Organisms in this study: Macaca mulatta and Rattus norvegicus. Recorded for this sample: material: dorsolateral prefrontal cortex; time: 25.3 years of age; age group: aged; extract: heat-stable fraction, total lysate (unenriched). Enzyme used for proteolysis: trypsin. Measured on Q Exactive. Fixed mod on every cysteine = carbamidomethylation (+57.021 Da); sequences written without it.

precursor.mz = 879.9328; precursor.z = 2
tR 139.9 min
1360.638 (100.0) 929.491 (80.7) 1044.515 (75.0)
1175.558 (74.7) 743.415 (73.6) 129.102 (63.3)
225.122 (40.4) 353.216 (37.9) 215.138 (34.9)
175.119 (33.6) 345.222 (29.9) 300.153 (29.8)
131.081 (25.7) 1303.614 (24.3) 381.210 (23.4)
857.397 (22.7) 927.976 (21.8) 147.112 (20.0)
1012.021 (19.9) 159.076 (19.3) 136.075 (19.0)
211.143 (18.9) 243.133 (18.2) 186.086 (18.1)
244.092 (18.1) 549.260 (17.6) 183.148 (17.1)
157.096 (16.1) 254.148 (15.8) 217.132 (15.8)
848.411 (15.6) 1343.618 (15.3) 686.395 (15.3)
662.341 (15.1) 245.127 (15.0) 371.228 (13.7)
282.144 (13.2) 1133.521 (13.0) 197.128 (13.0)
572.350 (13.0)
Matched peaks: y1+ (175.119) | y3+ (345.222) | y5+ (572.350) | y6+ (686.395) | y7+ (743.415) | y8+ (929.491) | y9+ (1044.515) | y10+ (1175.558) | y11+ (1303.614) | y12+ (1360.638) | b2+ (243.133) | b3+ (300.153) | y12-NH3+ (1343.618) | b2-H2O+ (225.122) | b3-H2O+ (282.144) | b4-H2O+ (381.210) | a2+ (215.138) | internal GV-CO (129.102) | internal GV (157.096) | internal GQ (186.086)
Sequence: ELGVGQMDWGNNLGLR (0.99)
Modified residues: none; Chemical formula: C75H119N23O24S; Explained intensity: 68%; Residues the ladder does not order: E1-L2, N12-L13, G14-L15